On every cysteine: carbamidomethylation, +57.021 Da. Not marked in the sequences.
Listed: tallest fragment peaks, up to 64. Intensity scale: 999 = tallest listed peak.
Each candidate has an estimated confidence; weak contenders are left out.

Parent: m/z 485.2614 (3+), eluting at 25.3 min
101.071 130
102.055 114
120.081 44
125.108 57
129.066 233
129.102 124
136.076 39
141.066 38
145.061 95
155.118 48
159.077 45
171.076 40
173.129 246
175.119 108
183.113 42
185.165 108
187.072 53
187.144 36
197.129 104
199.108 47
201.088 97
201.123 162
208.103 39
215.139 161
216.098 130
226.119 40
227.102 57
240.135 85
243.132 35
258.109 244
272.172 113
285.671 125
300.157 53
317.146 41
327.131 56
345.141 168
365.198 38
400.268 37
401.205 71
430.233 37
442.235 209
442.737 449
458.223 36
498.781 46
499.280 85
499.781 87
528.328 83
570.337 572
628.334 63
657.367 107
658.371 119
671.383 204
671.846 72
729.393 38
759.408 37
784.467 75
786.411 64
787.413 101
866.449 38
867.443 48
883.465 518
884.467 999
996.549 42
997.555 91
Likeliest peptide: unidentified
Observed mass: 1452.762 Da

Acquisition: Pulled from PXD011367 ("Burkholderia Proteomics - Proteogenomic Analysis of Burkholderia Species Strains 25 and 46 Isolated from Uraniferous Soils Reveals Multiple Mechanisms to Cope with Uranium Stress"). organism=Burkholderia sp. H5.7(2011). Experimental condition: strain: SRS-46; genome: SAMN08567954; material: cells; treatment: untreated (no uranium); dose: 0 µM uranium; time: 1 day; medium: 4 M medium with 0.04% yeast extract. The proteins were cleaved with trypsin. Spectrometer: Q Exactive.